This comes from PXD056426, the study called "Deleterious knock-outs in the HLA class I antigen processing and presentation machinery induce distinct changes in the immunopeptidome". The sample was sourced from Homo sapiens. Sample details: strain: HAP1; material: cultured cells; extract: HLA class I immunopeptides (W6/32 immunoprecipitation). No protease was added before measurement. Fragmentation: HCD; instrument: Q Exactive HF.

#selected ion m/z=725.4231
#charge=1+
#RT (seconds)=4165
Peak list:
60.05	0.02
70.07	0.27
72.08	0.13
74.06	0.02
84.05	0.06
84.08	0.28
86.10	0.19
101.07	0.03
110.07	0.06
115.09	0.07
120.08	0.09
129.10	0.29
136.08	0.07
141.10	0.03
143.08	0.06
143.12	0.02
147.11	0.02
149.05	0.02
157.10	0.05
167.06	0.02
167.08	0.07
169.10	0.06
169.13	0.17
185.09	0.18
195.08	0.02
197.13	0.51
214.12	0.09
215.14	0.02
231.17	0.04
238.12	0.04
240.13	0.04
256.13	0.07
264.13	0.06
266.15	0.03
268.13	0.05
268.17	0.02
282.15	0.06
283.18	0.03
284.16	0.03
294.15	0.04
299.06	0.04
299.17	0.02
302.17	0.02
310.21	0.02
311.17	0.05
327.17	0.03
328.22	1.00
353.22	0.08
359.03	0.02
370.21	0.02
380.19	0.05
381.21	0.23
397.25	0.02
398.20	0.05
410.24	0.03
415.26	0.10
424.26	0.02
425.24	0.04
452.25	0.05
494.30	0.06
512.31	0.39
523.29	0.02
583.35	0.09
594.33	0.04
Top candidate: AAAPSPVL
Probability correct: 0.99
Modified residues: none
Precursor error: +5.4 ppm
Share of listed intensity explained: 75%
Measured neutral mass: 724.416 Da
Order not shown by the fragments: none
Marked peaks: 328.22 -> y3+, 197.13 -> int PV, 512.31 -> y5+, 70.07 -> immonium P, 381.21 -> int PSPV, 86.10 -> immonium L/I, 185.09 -> int PS, 169.13 -> int PV-CO, 72.08 -> immonium V, 415.26 -> y4+, 214.12 -> b3+, 583.35 -> y6+, 256.13 -> int APS, 115.09 -> a2+, 167.08 -> int PS-H2O, 264.13 -> int PSP-H2O, 169.10 -> int AP, 494.30 -> y5-H2O+, 143.08 -> b2+, 282.15 -> int PSP, 311.17 -> b4+, 157.10 -> int PS-CO, 398.20 -> b5+, 380.19 -> b5-H2O+, 594.33 -> b7+, 240.13 -> int AAP, 238.12 -> int APS-H2O, 231.17 -> y2+, 284.16 -> int SPV, 266.15 -> int SPV-H2O, 327.17 -> int AAPS, 283.18 -> a4+, 141.10 -> int AP-CO, 310.21 -> y3-H2O+, 60.05 -> immonium S, 397.25 -> y4-H2O+, 370.21 -> a5+